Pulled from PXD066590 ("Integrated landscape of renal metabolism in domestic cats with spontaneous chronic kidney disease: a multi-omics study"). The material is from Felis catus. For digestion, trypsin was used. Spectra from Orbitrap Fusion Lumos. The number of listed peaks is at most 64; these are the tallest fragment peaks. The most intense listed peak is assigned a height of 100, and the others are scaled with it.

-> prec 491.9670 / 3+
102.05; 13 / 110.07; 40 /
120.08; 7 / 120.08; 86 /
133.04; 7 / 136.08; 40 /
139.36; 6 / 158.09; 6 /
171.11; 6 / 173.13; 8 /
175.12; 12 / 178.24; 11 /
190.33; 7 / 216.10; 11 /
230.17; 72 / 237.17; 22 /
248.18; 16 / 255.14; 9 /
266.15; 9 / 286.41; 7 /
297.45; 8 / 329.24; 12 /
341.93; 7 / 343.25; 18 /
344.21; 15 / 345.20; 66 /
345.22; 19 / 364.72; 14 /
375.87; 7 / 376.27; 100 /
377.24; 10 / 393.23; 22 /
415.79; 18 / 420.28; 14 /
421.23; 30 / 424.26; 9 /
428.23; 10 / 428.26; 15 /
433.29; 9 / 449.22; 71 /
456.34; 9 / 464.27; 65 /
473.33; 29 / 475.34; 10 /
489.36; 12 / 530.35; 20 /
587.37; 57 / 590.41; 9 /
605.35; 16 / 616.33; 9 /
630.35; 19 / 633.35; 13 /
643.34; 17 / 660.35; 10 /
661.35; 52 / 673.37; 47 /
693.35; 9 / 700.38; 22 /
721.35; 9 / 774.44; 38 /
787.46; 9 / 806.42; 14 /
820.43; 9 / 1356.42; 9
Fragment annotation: {"y1": 376.27, "y2": 473.33, "y2 2+": 237.17, "y3": 530.35, "y4": 587.37, "b1": 343.25, "b4": 661.35, "b5": 774.44, "b4-H2O": 643.34, "a4": 633.35, "imm C(cam)": 133.04, "tag ion": 230.17}
Proposed sequence: [TMT6plex]-LC[Carbamidomethyl]GTILGGPK[TMT6plex]
Confidence in the match: 99%
Modified residues: a TMT 6/10/11-plex tag on the N-terminus, carbamidomethylation on C2 and a TMT 6/10/11-plex tag on K10 | Chemical formula: C60[13C]8H118N14[15N]2O17S | Theoretical neutral mass: 1472.8791 Da | Intensity explained: 32% | Bond coverage: 7 of 9 | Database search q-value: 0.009 | Taxon: Felis catus | Measured neutral mass: 1472.879 Da | Order taken from the database: C2-T4